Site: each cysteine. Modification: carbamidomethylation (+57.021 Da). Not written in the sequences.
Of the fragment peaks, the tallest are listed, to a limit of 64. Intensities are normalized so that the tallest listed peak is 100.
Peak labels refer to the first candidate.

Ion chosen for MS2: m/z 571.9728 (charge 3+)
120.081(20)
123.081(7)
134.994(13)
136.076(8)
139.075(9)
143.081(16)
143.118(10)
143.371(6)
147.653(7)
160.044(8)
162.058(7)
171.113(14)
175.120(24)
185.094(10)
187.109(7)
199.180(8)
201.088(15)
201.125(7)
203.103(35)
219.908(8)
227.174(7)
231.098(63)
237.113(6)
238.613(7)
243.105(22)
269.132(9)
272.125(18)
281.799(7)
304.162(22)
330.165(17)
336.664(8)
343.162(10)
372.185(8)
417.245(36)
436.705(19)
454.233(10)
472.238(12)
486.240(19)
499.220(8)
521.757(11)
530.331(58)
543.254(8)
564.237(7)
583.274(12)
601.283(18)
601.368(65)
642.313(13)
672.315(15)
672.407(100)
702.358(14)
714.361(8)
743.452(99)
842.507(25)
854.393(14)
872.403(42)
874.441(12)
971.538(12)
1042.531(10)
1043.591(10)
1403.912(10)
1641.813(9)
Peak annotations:
| m/z | ion |
|---|---|
| 175.120 | y1+ +R |
| 304.162 | y2+ +E |
| 417.245 | y3+ +I |
| 530.331 | y4+ +L |
| 601.368 | y5+ +A |
| 672.407 | y6+ +A |
| 743.452 | y7+ +A |
| 842.507 | y8+ +V |
| 971.538 | y9+ +E |
| 231.098 | b2+ +TE |
| 330.165 | b3+ +V |
| 472.238 | b5+ +AA |
| 601.283 | b6+ +E |
| 672.315 | b7+ +A |
| 872.403 | b9+ +AE |
| 454.233 | b5-H2O+ |
| 583.274 | b6-H2O+ |
| 854.393 | b9-H2O+ |
| 203.103 | a2+ |
| 143.081 | internal AA |
| 143.118 | internal VA-CO |
| 171.113 | internal VA |
| 199.180 | internal LI-CO |
| 201.088 | internal AE |
| 227.174 | internal LI |
| 272.125 | internal AAE |
| 343.162 | internal AAEA |
ID: TEVAAEAAEVAAALIER
Assignment confidence: 99%
Mods: none | Calculated monoisotopic mass: 1712.8945 Da | Matched intensity: 70% | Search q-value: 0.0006 | From protein: Succinate--CoA ligase [ADP/GDP-forming] subunit alpha, mitochondrial (WBGene00114227, A0A2A6BIK7) | Protein positions: 1045-1061 | Organism: Pristionchus pacificus | Precursor neutral mass: 1712.897 Da | Stretches of unproven order: T1-E2

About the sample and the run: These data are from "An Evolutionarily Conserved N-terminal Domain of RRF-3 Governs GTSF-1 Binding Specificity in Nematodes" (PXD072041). The study covers Caenorhabditis briggsae and Pristionchus pacificus. Gravid adult lysate immunoprecipitation; short SDS-PAGE run, in-gel trypsin digestion, StageTip desalting; nano-LC C18 94 min gradient on Q Exactive Plus, top 10 data-dependent acquisition, label-free quantification with MaxQuant. Sample details: material: whole animals (gravid adults); genotype: wild type; treatment: IgG control (rabbit IgG); time: adult; extract: immunoprecipitation. The peptides come from proteins digested with trypsin. Note that the data were acquired on Q Exactive Plus with HCD fragmentation.